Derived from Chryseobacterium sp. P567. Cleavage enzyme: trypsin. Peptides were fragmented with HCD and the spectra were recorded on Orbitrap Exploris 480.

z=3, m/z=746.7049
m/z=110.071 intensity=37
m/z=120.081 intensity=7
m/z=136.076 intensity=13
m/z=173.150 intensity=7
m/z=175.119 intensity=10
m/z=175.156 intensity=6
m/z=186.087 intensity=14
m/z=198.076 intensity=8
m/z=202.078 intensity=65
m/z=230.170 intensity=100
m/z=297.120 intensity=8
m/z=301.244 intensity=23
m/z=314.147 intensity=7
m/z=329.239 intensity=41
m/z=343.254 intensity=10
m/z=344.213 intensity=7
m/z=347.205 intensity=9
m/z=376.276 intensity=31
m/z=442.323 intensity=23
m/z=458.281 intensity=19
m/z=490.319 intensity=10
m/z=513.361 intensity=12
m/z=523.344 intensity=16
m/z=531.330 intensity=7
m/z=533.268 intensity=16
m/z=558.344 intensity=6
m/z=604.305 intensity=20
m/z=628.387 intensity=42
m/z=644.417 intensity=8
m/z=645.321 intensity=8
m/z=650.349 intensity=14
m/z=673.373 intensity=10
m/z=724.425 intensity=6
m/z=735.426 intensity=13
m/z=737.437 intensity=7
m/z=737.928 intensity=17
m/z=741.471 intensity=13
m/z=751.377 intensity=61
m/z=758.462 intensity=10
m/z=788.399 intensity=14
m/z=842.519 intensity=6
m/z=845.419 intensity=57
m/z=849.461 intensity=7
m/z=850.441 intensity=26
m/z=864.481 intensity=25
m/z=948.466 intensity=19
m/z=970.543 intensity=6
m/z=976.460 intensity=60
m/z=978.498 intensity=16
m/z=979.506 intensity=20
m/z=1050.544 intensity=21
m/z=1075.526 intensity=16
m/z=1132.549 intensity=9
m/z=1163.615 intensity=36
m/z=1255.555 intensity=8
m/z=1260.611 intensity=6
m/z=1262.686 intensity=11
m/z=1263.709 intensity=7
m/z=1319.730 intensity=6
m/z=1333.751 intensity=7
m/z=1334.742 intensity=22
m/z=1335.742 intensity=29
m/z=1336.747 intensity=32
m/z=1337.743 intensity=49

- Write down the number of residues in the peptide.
  19 residues long.

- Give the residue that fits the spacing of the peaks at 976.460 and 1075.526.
  The gap amounts to 99.066; the matching residue is valine (V) at residue mass 99.068.

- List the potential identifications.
  [+229.1629]-NLTDDGMVGQQVFAGEATR - very strong, 99%

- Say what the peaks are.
  * 175.119 = y1
* 347.205 = y3
* 533.268 = y5
* 604.305 = y6
* 751.377 = y7
* 850.441 = y8
* 978.498 = y9
* 344.213 = b1
* 558.344 = b3
* 673.373 = b4
* 788.399 = b5
* 845.419 = b6
* 976.460 = b7
* 1075.526 = b8
* 1132.549 = b9
* 1260.611 = b10
* 948.466 = a7
* 314.147 = internal GQQ
* 120.081 = immonium F
* 230.170 = cleaved tag
* 979.506 = y9 M+1

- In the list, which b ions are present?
  b1, b3, b4, b5, b6, b7, b8, b9 and b10.

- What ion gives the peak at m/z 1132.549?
  m/z 1132.549 corresponds to b9, i.e. the first 9 residues (NLTDDGMVG), charge 1+.

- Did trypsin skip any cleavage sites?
  Count: 0.